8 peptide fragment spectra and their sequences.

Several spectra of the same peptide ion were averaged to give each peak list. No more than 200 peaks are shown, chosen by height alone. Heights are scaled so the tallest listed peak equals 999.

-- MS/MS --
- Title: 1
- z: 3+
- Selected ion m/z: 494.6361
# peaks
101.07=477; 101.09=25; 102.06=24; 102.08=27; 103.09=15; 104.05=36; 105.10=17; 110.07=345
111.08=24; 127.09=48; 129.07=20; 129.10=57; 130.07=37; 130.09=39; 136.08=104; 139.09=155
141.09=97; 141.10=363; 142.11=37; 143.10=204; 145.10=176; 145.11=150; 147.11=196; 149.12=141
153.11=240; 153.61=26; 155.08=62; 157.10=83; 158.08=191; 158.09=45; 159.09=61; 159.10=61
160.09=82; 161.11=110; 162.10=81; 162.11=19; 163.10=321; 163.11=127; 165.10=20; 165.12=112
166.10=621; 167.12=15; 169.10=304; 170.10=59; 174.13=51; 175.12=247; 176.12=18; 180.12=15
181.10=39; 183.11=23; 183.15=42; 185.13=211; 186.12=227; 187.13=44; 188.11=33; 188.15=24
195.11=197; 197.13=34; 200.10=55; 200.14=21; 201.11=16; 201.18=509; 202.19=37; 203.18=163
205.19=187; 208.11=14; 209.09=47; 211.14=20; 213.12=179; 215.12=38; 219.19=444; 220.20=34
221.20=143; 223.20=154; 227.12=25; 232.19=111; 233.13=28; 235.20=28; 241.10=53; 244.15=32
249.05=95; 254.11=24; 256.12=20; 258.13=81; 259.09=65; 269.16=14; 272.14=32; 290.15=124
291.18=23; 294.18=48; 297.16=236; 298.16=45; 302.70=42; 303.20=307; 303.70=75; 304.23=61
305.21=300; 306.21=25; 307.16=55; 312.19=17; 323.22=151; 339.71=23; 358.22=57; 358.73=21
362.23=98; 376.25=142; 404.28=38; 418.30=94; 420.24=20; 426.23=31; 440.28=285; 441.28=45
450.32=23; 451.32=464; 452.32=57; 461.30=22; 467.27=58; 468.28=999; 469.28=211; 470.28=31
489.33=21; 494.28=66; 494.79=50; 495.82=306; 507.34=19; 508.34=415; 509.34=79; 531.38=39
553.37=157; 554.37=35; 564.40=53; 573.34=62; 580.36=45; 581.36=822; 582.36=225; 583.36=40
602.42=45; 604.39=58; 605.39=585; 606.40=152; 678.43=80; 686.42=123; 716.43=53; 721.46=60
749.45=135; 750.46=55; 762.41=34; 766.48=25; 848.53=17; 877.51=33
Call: [iTRAQ8plex]-YLPAQPGK[iTRAQ8plex]
Assignment confidence: secure
Molecular formula: C55[13C]14H112N16[15N]2O17
What each peak is: y1+ at 451.32, y2+ at 508.34, y3+ at 605.39, y3++ at 303.20, b1+ at 468.28, b2+ at 581.36, b4+ at 749.45, b5+ at 877.51, y4-NH3+ at 716.43, a1+ at 440.28, a2+ at 553.37, a4+ at 721.46, PAQ internal at 297.16, immonium Q at 101.07, immonium Y at 136.08, tag ion at 305.21, immonium Q isotope at 102.08, PAQ internal isotope at 298.16, y3++ isotope at 303.70, tag ion isotope at 306.21, a1+ isotope at 441.28, y1+ isotope at 452.32, b1+ isotope at 469.28, b1+ 2nd isotope at 470.28, y2+ isotope at 509.34, a2+ isotope at 554.37, b2+ isotope at 582.36, b2+ 2nd isotope at 583.36, y3+ isotope at 606.40, b4+ isotope at 750.46

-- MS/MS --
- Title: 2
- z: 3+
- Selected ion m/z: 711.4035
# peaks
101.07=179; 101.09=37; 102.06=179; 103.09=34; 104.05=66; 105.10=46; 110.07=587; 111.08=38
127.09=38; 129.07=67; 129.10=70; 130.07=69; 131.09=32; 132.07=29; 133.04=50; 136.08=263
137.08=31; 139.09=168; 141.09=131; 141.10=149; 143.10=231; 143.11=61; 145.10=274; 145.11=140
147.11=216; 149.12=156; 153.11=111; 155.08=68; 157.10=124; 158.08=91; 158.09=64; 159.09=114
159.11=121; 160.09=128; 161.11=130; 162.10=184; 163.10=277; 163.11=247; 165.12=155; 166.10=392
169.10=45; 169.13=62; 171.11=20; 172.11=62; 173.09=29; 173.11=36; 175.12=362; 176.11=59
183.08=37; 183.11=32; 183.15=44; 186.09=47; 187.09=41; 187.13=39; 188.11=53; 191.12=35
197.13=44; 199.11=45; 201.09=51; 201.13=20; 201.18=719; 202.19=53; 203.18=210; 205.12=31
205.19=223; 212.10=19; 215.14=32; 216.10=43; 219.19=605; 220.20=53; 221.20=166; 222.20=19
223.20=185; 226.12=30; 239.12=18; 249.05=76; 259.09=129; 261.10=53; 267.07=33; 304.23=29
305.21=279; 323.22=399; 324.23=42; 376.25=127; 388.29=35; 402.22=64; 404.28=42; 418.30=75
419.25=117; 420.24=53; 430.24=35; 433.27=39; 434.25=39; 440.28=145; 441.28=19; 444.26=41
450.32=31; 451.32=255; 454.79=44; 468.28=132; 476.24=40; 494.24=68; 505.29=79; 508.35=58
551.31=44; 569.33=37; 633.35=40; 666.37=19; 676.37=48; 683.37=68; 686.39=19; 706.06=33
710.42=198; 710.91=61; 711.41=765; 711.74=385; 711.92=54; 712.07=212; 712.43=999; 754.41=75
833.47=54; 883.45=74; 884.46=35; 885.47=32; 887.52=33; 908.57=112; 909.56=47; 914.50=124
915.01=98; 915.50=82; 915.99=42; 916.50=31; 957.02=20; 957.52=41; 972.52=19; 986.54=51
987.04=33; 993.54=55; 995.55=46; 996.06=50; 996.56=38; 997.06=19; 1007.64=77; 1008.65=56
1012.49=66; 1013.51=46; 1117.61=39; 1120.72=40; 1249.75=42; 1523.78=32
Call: [iTRAQ8plex]-YTNAEELVGK[iTRAQ8plex]PFR
Assignment confidence: secure
Molecular formula: C83[13C]14H154N24[15N]2O27
What each peak is: y1+ at 175.12, y3+ at 419.25, y5+ at 908.57, y5++ at 454.79, y6+ at 1007.64, y7+ at 1120.72, y8+ at 1249.75, b1+ at 468.28, b2+ at 569.33, b3+ at 683.37, b4+ at 754.41, b5+ at 883.45, b6+ at 1012.49, y1-NH3+ at 158.09, y3-NH3+ at 402.22, b2-H2O+ at 551.31, a1+ at 440.28, parent+++ at 711.41, immonium E at 102.06, immonium Y at 136.08, tag ion at 305.21, immonium Y isotope at 137.08, y3+ isotope at 420.24, a1+ isotope at 441.28, parent+++ isotope at 711.74, parent+++ 2nd isotope at 712.07, b5+ isotope at 884.46, b5+ 2nd isotope at 885.47, y5+ isotope at 909.56, y6+ isotope at 1008.65, b6+ isotope at 1013.51

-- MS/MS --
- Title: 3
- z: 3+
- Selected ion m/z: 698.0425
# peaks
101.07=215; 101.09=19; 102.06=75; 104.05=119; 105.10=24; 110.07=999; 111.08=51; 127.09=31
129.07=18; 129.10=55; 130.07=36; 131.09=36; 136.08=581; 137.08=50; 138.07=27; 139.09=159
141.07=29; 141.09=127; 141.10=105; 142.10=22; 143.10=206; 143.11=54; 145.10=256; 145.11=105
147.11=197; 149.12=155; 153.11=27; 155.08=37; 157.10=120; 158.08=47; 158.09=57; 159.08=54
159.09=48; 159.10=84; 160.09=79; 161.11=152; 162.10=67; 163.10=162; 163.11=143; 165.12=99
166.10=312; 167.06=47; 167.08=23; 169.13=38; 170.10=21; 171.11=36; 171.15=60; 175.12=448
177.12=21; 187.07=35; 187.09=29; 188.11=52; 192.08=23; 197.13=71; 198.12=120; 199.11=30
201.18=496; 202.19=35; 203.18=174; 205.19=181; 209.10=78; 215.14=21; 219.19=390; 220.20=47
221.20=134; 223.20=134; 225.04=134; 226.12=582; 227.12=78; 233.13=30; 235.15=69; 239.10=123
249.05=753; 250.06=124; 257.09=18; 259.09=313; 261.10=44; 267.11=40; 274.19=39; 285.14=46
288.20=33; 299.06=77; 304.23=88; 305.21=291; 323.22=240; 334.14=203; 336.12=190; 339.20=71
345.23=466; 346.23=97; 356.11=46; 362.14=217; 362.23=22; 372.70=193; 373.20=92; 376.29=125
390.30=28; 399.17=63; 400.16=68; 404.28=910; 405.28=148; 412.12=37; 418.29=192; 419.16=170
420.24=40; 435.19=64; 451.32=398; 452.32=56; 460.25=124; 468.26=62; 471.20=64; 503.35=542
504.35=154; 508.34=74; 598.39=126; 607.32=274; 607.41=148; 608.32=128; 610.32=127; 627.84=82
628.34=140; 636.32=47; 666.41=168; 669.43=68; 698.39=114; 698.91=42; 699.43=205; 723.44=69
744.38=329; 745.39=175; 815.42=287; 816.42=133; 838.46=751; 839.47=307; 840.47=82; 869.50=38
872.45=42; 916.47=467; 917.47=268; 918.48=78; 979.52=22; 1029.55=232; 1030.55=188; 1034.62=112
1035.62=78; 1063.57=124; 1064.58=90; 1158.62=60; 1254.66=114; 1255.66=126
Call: [iTRAQ8plex]-VVYGDPQLTAHFDAVR
Assignment confidence: secure
Molecular formula: C88[13C]7H146N25[15N]O27
What each peak is: y1+ at 175.12, y2+ at 274.19, y3+ at 345.23, y4+ at 460.25, y5+ at 607.32, y6+ at 744.38, y6++ at 372.70, y7+ at 815.42, y8+ at 916.47, y9+ at 1029.55, y11+ at 1254.66, y11++ at 627.84, b1+ at 404.28, b2+ at 503.35, b3+ at 666.41, b4+ at 723.44, b5+ at 838.46, b7+ at 1063.57, y1-NH3+ at 158.09, a1+ at 376.29, DA-CO internal at 159.08, AV internal at 171.11, DA internal at 187.07, LT-H2O internal at 197.13, PQ-CO internal at 198.12, AH internal at 209.10, LT internal at 215.14, PQ internal at 226.12, HF internal at 285.14, FDA internal at 334.14, YGD internal at 336.12, PQL internal at 339.20, HFD internal at 400.16, VYGD internal at 435.19, AHFD internal at 471.20, immonium Q at 101.07, immonium H at 110.07, immonium Y at 136.08, tag ion at 305.21, immonium H isotope at 111.08, immonium Y isotope at 137.08, PQ internal isotope at 227.12, y3+ isotope at 346.23, y6++ isotope at 373.20, b1+ isotope at 405.28, b2+ isotope at 504.35, y5+ isotope at 608.32, y6+ isotope at 745.39, y7+ isotope at 816.42, b5+ isotope at 839.47, b5+ 2nd isotope at 840.47, y8+ isotope at 917.47, y8+ 2nd isotope at 918.48, y9+ isotope at 1030.55, b7+ isotope at 1064.58, y11+ isotope at 1255.66

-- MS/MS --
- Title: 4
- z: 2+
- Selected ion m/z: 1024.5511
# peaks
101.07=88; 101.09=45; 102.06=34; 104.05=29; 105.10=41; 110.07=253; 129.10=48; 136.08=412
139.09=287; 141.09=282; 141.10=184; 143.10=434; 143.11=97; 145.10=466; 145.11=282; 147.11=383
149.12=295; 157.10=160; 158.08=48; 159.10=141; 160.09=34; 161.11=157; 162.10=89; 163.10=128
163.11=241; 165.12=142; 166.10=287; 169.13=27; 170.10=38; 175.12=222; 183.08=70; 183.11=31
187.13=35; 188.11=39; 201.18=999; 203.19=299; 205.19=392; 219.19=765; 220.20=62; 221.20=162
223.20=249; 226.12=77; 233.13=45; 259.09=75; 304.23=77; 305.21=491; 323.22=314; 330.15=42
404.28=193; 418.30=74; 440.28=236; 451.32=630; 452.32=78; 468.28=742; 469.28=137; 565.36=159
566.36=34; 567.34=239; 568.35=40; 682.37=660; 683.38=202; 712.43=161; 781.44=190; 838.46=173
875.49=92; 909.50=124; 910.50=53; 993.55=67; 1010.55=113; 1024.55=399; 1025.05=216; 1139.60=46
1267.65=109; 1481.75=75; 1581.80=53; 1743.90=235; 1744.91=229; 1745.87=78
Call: [iTRAQ8plex]-YVDVGATYYFNK[iTRAQ8plex]
Assignment confidence: secure
Molecular formula: C83[13C]14H142N20[15N]2O26
What each peak is: y1+ at 451.32, y2+ at 565.36, y3+ at 712.43, y4+ at 875.49, y6+ at 1139.60, y8+ at 1267.65, y10+ at 1481.75, b1+ at 468.28, b2+ at 567.34, b3+ at 682.37, b4+ at 781.44, b5+ at 838.46, b6+ at 909.50, b7+ at 1010.55, a1+ at 440.28, parent++ at 1024.55, immonium Y at 136.08, tag ion at 305.21, y1+ isotope at 452.32, b1+ isotope at 469.28, y2+ isotope at 566.36, b2+ isotope at 568.35, b3+ isotope at 683.38, b6+ isotope at 910.50, parent++ isotope at 1025.05

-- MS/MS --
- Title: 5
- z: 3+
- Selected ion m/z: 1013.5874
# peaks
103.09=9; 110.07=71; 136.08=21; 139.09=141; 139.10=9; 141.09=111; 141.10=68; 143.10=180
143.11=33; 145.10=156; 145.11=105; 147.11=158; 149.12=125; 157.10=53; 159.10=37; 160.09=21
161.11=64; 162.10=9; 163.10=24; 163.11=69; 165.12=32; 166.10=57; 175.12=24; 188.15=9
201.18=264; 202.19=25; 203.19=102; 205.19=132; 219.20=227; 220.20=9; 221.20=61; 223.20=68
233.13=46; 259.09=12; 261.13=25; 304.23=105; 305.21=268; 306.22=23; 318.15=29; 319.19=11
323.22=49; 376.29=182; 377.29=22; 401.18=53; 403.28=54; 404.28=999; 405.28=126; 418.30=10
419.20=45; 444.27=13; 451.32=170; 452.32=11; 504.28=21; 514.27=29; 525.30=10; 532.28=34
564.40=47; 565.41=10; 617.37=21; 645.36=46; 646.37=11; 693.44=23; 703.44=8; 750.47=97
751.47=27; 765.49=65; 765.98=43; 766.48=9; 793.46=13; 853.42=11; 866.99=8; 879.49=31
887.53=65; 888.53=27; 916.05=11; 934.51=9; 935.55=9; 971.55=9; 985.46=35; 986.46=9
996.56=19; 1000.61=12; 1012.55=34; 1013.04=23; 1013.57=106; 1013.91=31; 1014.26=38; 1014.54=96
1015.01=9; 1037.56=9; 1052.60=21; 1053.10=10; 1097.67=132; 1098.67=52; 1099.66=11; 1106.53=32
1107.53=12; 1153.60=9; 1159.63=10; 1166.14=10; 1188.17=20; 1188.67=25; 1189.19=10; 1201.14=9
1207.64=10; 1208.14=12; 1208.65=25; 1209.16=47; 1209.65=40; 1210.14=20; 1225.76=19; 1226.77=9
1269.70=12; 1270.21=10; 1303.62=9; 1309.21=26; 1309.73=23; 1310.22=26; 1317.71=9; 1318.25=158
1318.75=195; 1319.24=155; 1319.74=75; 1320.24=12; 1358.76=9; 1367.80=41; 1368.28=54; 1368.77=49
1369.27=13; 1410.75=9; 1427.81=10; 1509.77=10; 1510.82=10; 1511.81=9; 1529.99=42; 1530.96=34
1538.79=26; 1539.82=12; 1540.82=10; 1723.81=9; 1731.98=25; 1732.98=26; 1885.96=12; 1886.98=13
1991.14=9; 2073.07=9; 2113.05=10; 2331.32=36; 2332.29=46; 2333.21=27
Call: [iTRAQ8plex]-VPYGTLLC[Carbamidomethyl]VSDK[iTRAQ8plex]PLHGEIK[iTRAQ8plex]
Assignment confidence: secure
Molecular formula: C117[13C]21H228N33[15N]3O37S
What each peak is: y1+ at 451.32, y2+ at 564.40, y3+ at 693.44, y4+ at 750.47, y5+ at 887.53, y5++ at 444.27, y6+ at 1000.61, y7+ at 1097.67, y8+ at 1529.99, y8++ at 765.49, y10+ at 1731.98, y11++ at 916.05, y12+ at 1991.14, y13++ at 1052.60, y16++ at 1188.17, y17++ at 1269.70, y18++ at 1318.25, b1+ at 404.28, b6+ at 935.55, b8+ at 1208.65, b11+ at 1509.77, b12++ at 971.55, y18-H2O++ at 1309.21, y18-NH3++ at 1309.73, a1+ at 376.29, PYG internal at 318.15, PYGT internal at 419.20, PYGTL internal at 532.28, PYGTLL internal at 645.36, immonium H at 110.07, immonium Y at 136.08, tag ion at 305.21, tag ion isotope at 306.22, a1+ isotope at 377.29, b1+ isotope at 405.28, y1+ isotope at 452.32, y2+ isotope at 565.41, PYGTLL internal isotope at 646.37, y4+ isotope at 751.47, y8++ isotope at 765.98, y8++ 2nd isotope at 766.48, y5+ isotope at 888.53, y13++ isotope at 1053.10, y7+ isotope at 1098.67, y7+ 2nd isotope at 1099.66, y16++ isotope at 1188.67, y16++ 2nd isotope at 1189.19, y17++ isotope at 1270.21, y18-NH3++ isotope at 1310.22, y18++ isotope at 1318.75, y18++ 2nd isotope at 1319.24, y18++ 3rd isotope at 1319.74, y10+ isotope at 1732.98

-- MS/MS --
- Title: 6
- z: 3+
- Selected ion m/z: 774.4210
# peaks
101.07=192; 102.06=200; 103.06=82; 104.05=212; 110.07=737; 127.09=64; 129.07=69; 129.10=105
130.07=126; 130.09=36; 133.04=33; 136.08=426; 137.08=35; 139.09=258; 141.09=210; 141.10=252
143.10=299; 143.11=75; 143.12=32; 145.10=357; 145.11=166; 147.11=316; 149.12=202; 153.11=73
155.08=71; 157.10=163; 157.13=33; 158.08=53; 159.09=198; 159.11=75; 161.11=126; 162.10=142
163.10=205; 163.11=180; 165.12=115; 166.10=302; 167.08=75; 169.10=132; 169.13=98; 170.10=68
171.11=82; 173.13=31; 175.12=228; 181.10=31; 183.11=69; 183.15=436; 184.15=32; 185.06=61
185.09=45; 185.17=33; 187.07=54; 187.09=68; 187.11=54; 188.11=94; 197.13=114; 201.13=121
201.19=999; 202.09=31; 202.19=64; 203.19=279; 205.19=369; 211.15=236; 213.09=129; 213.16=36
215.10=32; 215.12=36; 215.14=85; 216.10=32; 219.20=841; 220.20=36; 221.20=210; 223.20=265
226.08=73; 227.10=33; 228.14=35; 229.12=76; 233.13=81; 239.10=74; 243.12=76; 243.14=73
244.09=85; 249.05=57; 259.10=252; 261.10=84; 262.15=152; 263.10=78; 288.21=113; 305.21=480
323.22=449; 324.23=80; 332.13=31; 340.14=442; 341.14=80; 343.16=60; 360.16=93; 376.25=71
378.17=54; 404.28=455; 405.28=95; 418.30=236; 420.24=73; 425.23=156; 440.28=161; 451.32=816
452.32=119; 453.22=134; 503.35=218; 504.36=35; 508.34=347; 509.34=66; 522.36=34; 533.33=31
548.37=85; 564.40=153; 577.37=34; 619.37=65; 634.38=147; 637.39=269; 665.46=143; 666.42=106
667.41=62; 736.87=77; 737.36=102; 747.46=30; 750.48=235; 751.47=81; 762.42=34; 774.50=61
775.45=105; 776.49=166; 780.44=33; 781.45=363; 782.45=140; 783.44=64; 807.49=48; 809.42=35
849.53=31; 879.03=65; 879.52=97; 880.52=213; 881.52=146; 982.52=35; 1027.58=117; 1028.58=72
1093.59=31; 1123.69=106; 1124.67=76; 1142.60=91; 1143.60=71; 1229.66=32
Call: [iTRAQ8plex]-VVYDVFDSNEVLEGK[iTRAQ8plex]
Assignment confidence: secure
Molecular formula: C91[13C]14H165N23[15N]2O33
What each peak is: y1+ at 451.32, y2+ at 508.34, y3+ at 637.39, y4+ at 750.48, y5+ at 849.53, b1+ at 404.28, b2+ at 503.35, b3+ at 666.42, b4+ at 781.45, b5+ at 880.52, b6+ at 1027.58, b7+ at 1142.60, b8+ at 1229.66, y3-H2O+ at 619.37, immonium E at 102.06, immonium Y at 136.08, tag ion at 305.21, immonium Y isotope at 137.08, b1+ isotope at 405.28, y1+ isotope at 452.32, b2+ isotope at 504.36, y2+ isotope at 509.34, b3+ isotope at 667.41, y4+ isotope at 751.47, b4+ isotope at 782.45, b4+ 2nd isotope at 783.44, b5+ isotope at 881.52, b6+ isotope at 1028.58, b7+ isotope at 1143.60

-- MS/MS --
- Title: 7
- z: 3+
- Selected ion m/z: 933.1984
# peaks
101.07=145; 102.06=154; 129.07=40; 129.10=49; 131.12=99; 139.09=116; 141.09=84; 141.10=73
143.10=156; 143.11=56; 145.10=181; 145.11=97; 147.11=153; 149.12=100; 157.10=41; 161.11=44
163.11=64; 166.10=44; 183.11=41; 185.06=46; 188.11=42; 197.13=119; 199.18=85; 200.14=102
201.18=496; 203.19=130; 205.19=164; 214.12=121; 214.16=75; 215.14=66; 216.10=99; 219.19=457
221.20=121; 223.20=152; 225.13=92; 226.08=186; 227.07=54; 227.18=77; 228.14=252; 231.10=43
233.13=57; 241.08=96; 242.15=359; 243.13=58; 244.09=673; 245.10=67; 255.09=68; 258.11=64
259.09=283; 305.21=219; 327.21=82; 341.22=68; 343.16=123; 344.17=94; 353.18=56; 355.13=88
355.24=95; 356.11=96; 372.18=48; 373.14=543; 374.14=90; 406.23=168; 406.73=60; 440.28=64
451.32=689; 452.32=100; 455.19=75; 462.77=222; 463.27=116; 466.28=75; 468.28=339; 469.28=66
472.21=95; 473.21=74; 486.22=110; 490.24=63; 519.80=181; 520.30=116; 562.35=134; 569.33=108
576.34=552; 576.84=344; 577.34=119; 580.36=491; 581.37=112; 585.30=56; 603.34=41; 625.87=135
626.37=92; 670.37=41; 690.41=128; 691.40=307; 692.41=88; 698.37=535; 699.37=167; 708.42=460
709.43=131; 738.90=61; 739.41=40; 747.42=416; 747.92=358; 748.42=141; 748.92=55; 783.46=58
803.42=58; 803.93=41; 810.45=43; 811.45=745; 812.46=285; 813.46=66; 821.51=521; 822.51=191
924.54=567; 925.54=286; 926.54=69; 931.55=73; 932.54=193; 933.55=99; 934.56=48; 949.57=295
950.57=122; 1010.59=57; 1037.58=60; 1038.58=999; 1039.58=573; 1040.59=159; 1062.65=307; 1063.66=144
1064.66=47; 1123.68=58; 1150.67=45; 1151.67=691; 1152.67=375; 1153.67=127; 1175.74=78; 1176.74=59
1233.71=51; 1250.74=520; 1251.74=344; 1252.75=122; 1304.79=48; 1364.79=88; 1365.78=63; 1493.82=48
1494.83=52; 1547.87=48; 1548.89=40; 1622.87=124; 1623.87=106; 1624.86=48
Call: [iTRAQ8plex]-YTELLNLVNEEILQLQEK[iTRAQ8plex]
Assignment confidence: secure
Molecular formula: C112[13C]14H209N29[15N]2O39
What each peak is: y1+ at 451.32, y2+ at 580.36, y3+ at 708.42, y4+ at 821.51, y5+ at 949.57, y6+ at 1062.65, y7+ at 1175.74, y8+ at 1304.79, y10+ at 1547.87, b1+ at 468.28, b2+ at 569.33, b3+ at 698.37, b4+ at 811.45, b5+ at 924.54, b6+ at 1038.58, b7+ at 1151.67, b8+ at 1250.74, b9+ at 1364.79, b10+ at 1493.82, b11+ at 1622.87, y2-H2O+ at 562.35, y3-H2O+ at 690.41, y3-NH3+ at 691.40, y5-H2O+ at 931.55, y5-H2O++ at 466.28, b8-NH3+ at 1233.71, a1+ at 440.28, a3+ at 670.37, a4+ at 783.46, a6+ at 1010.59, a7+ at 1123.68, LL-CO internal at 199.18, LN-CO internal at 200.14, VN internal at 214.12, LQ-CO internal at 214.16, EL-CO internal at 215.14, NE-CO internal at 216.10, EL-H2O internal at 225.13, NE-H2O internal at 226.08, LL internal at 227.18, LN internal at 228.14, TE internal at 231.10, EE-H2O internal at 241.08, LQ internal at 242.15, EL internal at 243.13, NE internal at 244.09, QE internal at 258.11, EE internal at 259.09, NLV internal at 327.21, LLN internal at 341.22, VNE internal at 343.16, NEE-H2O internal at 355.13, ILQ internal at 355.24, EEI internal at 372.18, NEE internal at 373.14, VNEE internal at 472.21, NEEI internal at 486.22, immonium Q at 101.07, immonium E at 102.06, tag ion at 305.21, NE internal isotope at 245.10, NEE internal isotope at 374.14, y1+ isotope at 452.32, b1+ isotope at 469.28, y2+ isotope at 581.37, y3-NH3+ isotope at 692.41, b3+ isotope at 699.37, y3+ isotope at 709.43, b4+ isotope at 812.46, b4+ 2nd isotope at 813.46, y4+ isotope at 822.51, b5+ isotope at 925.54, b5+ 2nd isotope at 926.54, y5+ isotope at 950.57, b6+ isotope at 1039.58, b6+ 2nd isotope at 1040.59, y6+ isotope at 1063.66, y6+ 2nd isotope at 1064.66, b7+ isotope at 1152.67, b7+ 2nd isotope at 1153.67, y7+ isotope at 1176.74, b8+ isotope at 1251.74, b8+ 2nd isotope at 1252.75, b9+ isotope at 1365.78, b10+ isotope at 1494.83, y10+ isotope at 1548.89, b11+ isotope at 1623.87, b11+ 2nd isotope at 1624.86

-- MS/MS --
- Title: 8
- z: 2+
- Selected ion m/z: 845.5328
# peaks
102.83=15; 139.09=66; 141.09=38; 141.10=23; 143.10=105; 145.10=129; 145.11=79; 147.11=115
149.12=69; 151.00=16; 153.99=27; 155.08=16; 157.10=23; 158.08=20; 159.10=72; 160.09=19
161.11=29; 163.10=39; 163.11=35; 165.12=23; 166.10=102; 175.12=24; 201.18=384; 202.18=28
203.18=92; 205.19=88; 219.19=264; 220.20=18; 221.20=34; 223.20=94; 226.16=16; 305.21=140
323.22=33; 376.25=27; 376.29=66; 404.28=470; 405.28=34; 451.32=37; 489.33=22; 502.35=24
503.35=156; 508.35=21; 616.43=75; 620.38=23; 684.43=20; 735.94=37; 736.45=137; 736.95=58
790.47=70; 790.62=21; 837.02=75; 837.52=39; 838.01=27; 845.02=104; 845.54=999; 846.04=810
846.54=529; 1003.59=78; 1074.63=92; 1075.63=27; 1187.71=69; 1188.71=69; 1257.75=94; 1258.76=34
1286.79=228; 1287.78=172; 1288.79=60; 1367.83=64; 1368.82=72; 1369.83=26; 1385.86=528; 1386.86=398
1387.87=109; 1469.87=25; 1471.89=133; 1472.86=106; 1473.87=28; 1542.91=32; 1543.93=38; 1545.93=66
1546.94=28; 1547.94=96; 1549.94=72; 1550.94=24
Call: [iTRAQ8plex]-VVIAGRPNAGK[iTRAQ8plex]
Assignment confidence: secure
Molecular formula: C61[13C]14H132N22[15N]2O19
What each peak is: y1+ at 451.32, y2+ at 508.35, y5+ at 790.47, y7+ at 1003.59, y8+ at 1074.63, y9+ at 1187.71, y10+ at 1286.79, b1+ at 404.28, b2+ at 503.35, b3+ at 616.43, b10++ at 620.38, a1+ at 376.29, parent-NH3++ at 837.02, parent++ at 845.54, tag ion at 305.21, b1+ isotope at 405.28, parent-NH3++ isotope at 837.52, parent-NH3++ 2nd isotope at 838.01, parent++ isotope at 846.04, parent++ 2nd isotope at 846.54, y8+ isotope at 1075.63, y9+ isotope at 1188.71, y10+ isotope at 1287.78, y10+ 2nd isotope at 1288.79

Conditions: The sample was sourced from Escherichia coli. How were the ions fragmented? By HCD.